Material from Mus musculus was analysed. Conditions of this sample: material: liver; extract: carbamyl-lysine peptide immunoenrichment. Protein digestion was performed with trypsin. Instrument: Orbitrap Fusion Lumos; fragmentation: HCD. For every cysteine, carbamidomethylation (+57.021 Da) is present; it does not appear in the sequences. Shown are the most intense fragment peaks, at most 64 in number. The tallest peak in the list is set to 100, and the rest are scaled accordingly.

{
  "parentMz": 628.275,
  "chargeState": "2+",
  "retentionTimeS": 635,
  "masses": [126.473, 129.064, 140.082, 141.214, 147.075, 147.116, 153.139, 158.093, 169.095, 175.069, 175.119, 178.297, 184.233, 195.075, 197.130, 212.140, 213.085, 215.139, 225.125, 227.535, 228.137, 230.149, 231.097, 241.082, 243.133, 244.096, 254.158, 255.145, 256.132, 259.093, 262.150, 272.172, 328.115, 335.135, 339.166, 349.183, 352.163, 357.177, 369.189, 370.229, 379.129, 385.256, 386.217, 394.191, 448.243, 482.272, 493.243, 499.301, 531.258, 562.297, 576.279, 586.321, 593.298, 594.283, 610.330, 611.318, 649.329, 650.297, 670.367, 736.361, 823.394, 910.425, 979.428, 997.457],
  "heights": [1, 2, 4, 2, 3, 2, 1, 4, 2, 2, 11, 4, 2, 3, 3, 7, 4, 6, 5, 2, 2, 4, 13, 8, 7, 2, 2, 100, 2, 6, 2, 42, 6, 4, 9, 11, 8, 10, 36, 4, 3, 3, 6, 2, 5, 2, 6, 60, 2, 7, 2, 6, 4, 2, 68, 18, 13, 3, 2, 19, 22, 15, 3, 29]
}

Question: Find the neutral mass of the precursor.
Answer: Using (m/z − 1.00728) × 2, the mass is 1254.535 Da.

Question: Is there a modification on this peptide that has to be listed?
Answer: No modifications to list.

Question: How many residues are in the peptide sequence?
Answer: The peptide is 12 residues long.

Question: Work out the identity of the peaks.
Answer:
m/z 158.093: y1-17
m/z 175.119: y1
m/z 231.097: a2
m/z 241.082: b2-18
m/z 259.093: b2
m/z 262.150: y2
m/z 328.115: b3-18
m/z 349.183: y3
m/z 562.297: y5
m/z 649.329: y6
m/z 736.361: y7
m/z 823.394: y8
m/z 910.425: y9
m/z 997.457: y10

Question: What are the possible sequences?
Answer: EESSSSSNVSSR
P(correct): 99%